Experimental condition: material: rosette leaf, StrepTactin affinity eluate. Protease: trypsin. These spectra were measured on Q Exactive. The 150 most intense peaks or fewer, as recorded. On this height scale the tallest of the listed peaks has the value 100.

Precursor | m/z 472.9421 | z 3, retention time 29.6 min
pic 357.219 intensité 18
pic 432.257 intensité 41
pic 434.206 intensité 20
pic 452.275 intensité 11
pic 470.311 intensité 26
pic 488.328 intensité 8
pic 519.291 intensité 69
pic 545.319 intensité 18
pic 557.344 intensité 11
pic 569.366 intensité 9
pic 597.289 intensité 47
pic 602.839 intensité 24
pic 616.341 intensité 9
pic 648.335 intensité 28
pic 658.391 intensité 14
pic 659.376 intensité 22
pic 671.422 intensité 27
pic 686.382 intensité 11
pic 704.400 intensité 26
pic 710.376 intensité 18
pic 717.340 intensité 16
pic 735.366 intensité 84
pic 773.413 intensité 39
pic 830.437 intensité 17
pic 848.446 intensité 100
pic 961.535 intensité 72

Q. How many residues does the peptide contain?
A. Length: 13 residues.

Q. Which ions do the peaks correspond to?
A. y4 (432.257) | y5 (519.291) | y6 (648.335) | y7 (735.366) | y8 (848.446) | y9 (961.535) | y10^2+ (545.319) | y11^2+ (602.839) | y12^2+ (659.376) | b5 (569.366) | y8-H2O (830.437)

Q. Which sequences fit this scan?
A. VLDKLLSESGLSR (99%)